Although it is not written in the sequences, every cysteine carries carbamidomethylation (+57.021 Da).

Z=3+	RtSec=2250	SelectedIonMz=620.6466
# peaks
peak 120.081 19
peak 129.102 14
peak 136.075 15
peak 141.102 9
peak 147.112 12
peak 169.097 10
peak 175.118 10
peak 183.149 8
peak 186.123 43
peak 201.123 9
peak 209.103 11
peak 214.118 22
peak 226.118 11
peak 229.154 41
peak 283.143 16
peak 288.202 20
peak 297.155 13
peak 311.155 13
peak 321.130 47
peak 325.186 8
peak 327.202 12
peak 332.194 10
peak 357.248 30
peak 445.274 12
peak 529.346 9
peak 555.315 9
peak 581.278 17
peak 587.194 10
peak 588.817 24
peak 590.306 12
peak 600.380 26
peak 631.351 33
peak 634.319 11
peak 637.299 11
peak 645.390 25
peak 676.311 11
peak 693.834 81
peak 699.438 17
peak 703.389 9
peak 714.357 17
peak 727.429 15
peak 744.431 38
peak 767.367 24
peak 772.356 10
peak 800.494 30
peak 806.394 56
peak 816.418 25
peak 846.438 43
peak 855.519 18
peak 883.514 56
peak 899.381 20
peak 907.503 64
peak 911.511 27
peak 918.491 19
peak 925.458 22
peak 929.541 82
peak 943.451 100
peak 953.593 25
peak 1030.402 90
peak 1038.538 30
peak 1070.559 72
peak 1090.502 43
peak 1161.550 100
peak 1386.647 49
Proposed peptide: NVLFPQAFHCTGMPIK
Estimated confidence: 99%
Formula: C85H130N22O21S2
Error: -2.3 ppm
Explained intensity: 30%
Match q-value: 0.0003
Precursor neutral mass: 1858.918 Da
Order taken from the database: N1-V2, P5-Q6, A7-F8, C10-M13, P14-I15
Peaks accounted for: 120.081 immonium F, 129.102 y1-H2O+, 147.112 y1+, 186.123 a2+, 214.118 b2+, 297.155 PQA internal, 327.202 b3+, 357.248 y3+, 581.278 y10++, 693.834 y12++, 767.367 y13++, 806.394 y7+, 943.451 y8+, 1161.550 y10+

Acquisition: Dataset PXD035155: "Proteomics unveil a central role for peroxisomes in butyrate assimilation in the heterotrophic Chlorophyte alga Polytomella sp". Sample source (organism): Polytomella sp. SAG 198.80. Conditions of this sample: strain: SAG 198.80; material: cells; medium: HBP medium with butyrate (1 gC/L); time: exponential growth phase. Proteolysis was carried out with trypsin. Acquisition was done on Q Exactive HF.